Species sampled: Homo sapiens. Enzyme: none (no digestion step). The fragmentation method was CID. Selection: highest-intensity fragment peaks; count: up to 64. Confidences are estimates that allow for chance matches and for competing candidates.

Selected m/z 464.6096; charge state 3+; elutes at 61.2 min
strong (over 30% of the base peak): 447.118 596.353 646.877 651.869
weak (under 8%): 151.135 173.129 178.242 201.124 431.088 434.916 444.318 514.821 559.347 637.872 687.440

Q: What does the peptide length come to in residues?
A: 12 residues in total.

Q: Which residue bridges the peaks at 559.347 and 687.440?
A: With a residue mass of 128.095, lysine (K) matches the gap of 128.093.

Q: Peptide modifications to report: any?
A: No, none.

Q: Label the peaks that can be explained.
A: 444.318 is y4 | 559.347 is y5 | 687.440 is y6 | 514.821 is y9++ | 596.353 is y10++ | 646.877 is y11++ | 201.124 is b2 | 637.872 is y11-H2O++ | 173.129 is a2

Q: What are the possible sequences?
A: VTYDLIKDALLK
Probability correct: 0.99

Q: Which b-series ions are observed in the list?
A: b2.

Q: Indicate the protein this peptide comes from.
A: Dicarboxylate carrier SLC25A8 (UCP2, P55851), residues 195 to 206.